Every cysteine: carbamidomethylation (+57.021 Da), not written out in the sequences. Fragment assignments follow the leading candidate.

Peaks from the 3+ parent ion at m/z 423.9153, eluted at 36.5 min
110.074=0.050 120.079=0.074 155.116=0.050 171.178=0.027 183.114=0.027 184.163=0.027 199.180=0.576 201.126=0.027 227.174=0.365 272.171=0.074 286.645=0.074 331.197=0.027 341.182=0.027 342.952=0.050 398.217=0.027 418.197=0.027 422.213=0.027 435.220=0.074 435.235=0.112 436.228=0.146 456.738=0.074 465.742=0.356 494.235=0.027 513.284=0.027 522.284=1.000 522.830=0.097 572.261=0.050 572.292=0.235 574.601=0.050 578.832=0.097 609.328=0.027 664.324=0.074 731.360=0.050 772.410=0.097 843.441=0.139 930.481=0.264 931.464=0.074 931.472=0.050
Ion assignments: 183.11 = int IS-H2O; 199.18 = a2; 201.13 = int IS; 227.17 = b2; 272.17 = y2; 286.65 = y4++; 418.20 = y3-NH3; 435.24 = y3; 456.74 = y8-H2O++; 465.74 = y8++; 513.28 = y9-H2O++; 522.28 = y9++; 572.29 = y4; 578.83 = y10++; 772.41 = y6; 843.44 = y7; 930.48 = y8; 931.47 = y8 isotope
Interpretation: LLISASIHYPR
Chance of being right: 0.99
Precursor error: -0.0 ppm | Intensity explained: 77% | Backbone bonds with an ion: 8 of 10 | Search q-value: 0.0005

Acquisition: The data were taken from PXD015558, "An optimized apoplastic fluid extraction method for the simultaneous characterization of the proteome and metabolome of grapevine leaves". Biological source: Vitis vinifera. The study optimises a vacuum-infiltration-centrifugation method to extract apoplastic fluid from grapevine leaves for simultaneous proteome and metabolome profiling. Two cultivars, Trincadeira and Regent, were sampled from clonal plants. Proteins were fractionated by 1D gel and digested in-gel. Sample details: material: leaf apoplastic fluid; extract: apoplastic proteins, methanol/ammonium acetate precipitated, in-gel trypsin digest. Digest: trypsin. Run on TripleTOF 6600.